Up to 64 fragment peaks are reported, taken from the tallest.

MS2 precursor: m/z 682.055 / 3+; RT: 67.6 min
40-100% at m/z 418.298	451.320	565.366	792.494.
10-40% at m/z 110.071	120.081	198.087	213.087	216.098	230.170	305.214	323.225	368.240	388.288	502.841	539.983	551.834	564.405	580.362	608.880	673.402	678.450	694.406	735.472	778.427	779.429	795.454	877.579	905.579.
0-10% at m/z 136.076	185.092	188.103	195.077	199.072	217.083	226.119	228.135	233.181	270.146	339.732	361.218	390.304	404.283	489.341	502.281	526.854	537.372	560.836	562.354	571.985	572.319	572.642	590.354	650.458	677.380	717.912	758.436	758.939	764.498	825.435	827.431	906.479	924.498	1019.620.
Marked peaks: y1 (451.32); b5 (792.49); b2 (565.37); b1 (418.30); b3 (678.45); y2 (580.36); y4 (795.45); y3 (694.41); b6 (905.58); tag ion (305.21); immonium F (120.08); b4 (735.47); internal-NT (216.10); internal-NT-H2O (198.09); a6 (877.58); y4-NH3 (778.43); y3-NH3 (677.38); internal-LN (228.14); b7 (1019.62); a3 (650.46); a2 (537.37); y2-H2O (562.35); y5 (924.50); a5 (764.50); internal-NT-CO (188.10); a1 (390.30); y5-H2O (906.48)
Leading candidate: [TMTpro]-LFIGGLNTETNEK[TMTpro] - almost certain, 99%
Mods: a TMTpro tag on the N-terminus and a TMTpro tag on K13
Chemical formula: C79[13C]14H152N18[15N]4O28
Bonds covered: 12 of 12
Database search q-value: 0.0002
Precursor neutral mass: 2043.143 Da

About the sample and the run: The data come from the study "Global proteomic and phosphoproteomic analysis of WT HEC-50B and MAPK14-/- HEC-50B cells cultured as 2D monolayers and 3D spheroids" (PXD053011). Origin (species): Homo sapiens. Experimental condition: strain: HEC-50B; material: cells; time: 12 days culture; extract: phosphopeptides (Fe-NTA enrichment); mixed conditions: wild type and MAPK14 knockout, 2D monolayer and 3D spheroid; fraction: 4. Peptides were generated by digestion with trypsin. Acquisition details: instrument Orbitrap Exploris 480, fragmentation HCD.